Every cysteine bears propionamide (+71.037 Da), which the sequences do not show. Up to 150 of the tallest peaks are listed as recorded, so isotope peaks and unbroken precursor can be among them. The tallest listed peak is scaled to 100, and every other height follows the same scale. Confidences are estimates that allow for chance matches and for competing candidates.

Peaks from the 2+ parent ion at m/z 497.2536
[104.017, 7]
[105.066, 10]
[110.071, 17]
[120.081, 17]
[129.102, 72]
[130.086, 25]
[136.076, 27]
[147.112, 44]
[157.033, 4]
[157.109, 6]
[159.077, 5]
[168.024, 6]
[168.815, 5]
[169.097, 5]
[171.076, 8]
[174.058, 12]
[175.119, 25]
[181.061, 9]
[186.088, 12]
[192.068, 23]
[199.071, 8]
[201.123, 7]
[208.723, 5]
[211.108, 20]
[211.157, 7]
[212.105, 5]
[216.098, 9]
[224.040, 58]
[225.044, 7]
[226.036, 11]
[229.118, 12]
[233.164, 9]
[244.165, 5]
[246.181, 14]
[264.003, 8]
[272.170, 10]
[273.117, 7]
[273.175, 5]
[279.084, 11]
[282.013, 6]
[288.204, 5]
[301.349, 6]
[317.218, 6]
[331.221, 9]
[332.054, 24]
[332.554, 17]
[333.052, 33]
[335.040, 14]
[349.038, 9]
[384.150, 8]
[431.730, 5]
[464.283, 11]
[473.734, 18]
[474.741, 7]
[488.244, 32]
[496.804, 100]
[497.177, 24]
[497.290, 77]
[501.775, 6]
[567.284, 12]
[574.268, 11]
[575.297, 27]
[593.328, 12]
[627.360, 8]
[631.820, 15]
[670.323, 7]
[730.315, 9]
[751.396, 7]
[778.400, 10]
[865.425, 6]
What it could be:
#1 QSGQEFAVK (99%)
Modifications: none; Elemental formula: C43H68N12O15; Precursor mass error: -0.1 ppm; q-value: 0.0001; Species: Mus musculus; Order not fixed by the main ion series: none
Interpreted peaks:
120.081	F immonium
129.102	y1-H2O
130.086	y1-NH3
147.112	y1
199.071	b2-NH3
216.098	b2
246.181	y2
273.117	b3
317.218	y3
384.150	b4-NH3
464.283	y4
488.244	precursor-H2O++
593.328	y5
730.315	b7-H2O
778.400	y7
865.425	y8

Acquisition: The sample was prepared from Mus musculus. The sample: strain: NIH-3T3; material: fibroblast cells; treatment: retroviral transduction of ARHGAP36-LAP; time: 24 hours after transduction; medium: DMEM with 10% calf serum; extract: LAP tandem affinity purification (anti-GFP and S-protein beads), on-bead digest. The digestion used trypsin.